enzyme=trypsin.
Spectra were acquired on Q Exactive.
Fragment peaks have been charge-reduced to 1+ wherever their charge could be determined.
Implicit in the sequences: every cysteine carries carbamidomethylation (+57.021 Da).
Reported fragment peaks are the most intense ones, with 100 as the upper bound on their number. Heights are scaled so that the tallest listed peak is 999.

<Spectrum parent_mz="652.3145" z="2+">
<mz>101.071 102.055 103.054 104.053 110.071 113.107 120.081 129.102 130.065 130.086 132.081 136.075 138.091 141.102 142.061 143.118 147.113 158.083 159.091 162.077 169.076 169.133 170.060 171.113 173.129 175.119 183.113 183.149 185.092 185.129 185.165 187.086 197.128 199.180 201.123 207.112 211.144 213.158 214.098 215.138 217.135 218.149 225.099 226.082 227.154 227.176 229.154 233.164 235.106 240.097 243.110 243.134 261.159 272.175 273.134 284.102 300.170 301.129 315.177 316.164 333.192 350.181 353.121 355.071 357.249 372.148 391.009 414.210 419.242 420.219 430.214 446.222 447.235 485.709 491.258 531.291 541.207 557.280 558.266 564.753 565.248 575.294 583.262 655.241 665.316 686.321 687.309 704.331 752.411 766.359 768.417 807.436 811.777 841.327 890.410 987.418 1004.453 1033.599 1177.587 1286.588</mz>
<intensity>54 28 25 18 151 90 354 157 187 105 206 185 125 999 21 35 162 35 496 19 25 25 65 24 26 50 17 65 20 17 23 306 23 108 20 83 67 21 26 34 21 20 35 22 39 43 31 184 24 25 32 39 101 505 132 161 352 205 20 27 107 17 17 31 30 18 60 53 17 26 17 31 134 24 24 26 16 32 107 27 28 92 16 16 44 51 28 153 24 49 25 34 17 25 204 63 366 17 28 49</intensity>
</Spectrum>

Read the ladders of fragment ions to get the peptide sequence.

The neutral mass is 1302.614 Da for the 2+ precursor at m/z 652.3145.

y series, reading in from the C-terminus, initial value water plus a proton (19.018):
y1 147.113: +128.095 = K
y2 333.192: +186.079 = W
y3 447.235: +114.043 = N
y4 575.294: +128.059 = Q
y5 704.331: +129.037 = E
y6 890.410: +186.079 = W
y7 1004.453: +114.043 = N
Interval from the last y ion to the full peptide (MH+): 299.17 = a gap (could be L/I + W, in either order)

For the b series, read from the N-terminus and start from a proton (1.007):
b2 300.170: +299.163 = a gap (could be L/I + W, in either order)
b3 414.210: +114.040 = N

Together the steps give [299.163 Da]NWEQNWK, with each open stretch written as its mass.

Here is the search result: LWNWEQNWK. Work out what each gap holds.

299.163: LW, 299.163 by calculation
Its calculated mass is 1302.615 Da, and the precursor gives 1302.614.

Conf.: 0.99
Assignments: 147.113 y(1), 333.192 y(2), 447.235 y(3), 575.294 y(4), 704.331 y(5), 890.410 y(6), 1004.453 y(7), 300.170 b(2), 414.210 b(3), 129.102 y(1)-H2O, 130.086 y(1)-NH3, 316.164 y(2)-NH3, 430.214 y(3)-NH3, 557.280 y(4)-H2O, 558.266 y(4)-NH3, 686.321 y(5)-H2O, 687.309 y(5)-NH3, 987.418 y(7)-NH3, 583.262 b(4)-NH3, 272.175 a(2), 372.148 int(EQN), 101.071 immonium Q, 102.055 immonium E, 159.091 immonium W